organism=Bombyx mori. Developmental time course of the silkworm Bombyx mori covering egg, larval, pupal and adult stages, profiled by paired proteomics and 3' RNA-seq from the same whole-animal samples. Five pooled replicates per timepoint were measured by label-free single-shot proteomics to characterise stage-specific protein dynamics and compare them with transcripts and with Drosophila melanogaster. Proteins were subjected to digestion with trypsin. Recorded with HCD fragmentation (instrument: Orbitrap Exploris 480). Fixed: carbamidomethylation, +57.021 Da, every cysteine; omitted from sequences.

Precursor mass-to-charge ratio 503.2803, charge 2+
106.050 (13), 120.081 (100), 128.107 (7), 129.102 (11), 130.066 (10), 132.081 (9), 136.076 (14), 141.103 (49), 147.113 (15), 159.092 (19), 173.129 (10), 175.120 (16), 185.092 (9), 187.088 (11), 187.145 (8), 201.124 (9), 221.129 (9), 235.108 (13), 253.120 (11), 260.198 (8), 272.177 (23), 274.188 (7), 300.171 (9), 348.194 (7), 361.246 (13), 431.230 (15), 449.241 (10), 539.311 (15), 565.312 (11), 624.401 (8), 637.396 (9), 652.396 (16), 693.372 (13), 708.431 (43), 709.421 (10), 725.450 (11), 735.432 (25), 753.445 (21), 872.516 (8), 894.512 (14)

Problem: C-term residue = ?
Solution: That is serine (S).

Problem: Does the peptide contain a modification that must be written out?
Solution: Nope.

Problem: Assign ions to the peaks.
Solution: 106.050 y(1); 120.081 imm(F); 159.092 imm(W); 235.108 y(2)-H2O; 253.120 y(2); 449.241 y(4)-H2O; 539.311 b(4); 624.401 a(5); 652.396 b(5); 725.450 a(6); 735.432 b(6)-H2O; 753.445 b(6)

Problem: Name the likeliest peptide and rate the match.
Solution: RPWVLTFS (near certain)

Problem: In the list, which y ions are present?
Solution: y1 and y2.

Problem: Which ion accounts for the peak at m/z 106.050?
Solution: For m/z 106.050, the assignment is y(1): the last residue (S), charge 1+.

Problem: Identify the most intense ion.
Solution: It is imm(F) at m/z 120.081: the immonium ion of phenylalanine.

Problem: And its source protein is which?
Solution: Fructose-bisphosphate aldolase (778467, A0A8R2DMD5), residues 322 to 329; the same sequence is also encoded elsewhere (other genes: 1).